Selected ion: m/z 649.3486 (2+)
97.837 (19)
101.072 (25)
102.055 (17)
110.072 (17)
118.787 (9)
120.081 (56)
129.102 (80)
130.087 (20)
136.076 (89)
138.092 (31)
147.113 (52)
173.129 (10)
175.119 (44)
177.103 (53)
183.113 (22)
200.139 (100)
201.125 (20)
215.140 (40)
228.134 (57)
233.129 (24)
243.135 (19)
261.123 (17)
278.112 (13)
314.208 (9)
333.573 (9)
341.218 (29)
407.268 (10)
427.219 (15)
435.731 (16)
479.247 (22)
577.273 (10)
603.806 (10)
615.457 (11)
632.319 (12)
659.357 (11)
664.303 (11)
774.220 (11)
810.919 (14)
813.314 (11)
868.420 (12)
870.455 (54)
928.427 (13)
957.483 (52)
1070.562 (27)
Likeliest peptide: NLLSPNHDIFK, 99%
Theoretical neutral mass: 1296.6826 Da
Precursor error: +0.0 ppm
Intensity explained: 57%
Backbone bonds with an ion: 6 of 10
Order not fixed by the main ion series: N1-L2, P5-N6, H7-D8, I9-F10
Peak annotations:
* 147.11 = y1
* 407.27 = y3
* 659.36 = y5
* 870.46 = y7
* 435.73 = y7++
* 957.48 = y8
* 479.25 = y8++
* 1070.56 = y9
* 228.13 = b2
* 341.22 = b3
* 129.10 = y1-H2O
* 130.09 = y1-NH3
* 427.22 = y7-NH3++
* 200.14 = a2
* 173.13 = int. LS-CO
* 183.11 = int. LS-H2O
* 201.13 = int. LS
* 314.21 = int. LLS
* 577.27 = int. PNHDI
* 110.07 = immonium H
* 120.08 = immonium F

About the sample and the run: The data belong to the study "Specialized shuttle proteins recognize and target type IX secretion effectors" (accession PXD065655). This one is from Flavobacterium johnsoniae. Experimental condition: strain: CJ1827 (streptomycin-resistant derivative of ATCC 17061); material: cell lysate; medium: Casitone Yeast Extract (CYE); extract: anti-GFP co-immunoprecipitation after DSSO cross-linking. Digestion was done with trypsin. Mass spectrometer used: Q Exactive Plus. Fragment peaks have been charge-reduced to 1+ wherever their charge could be determined.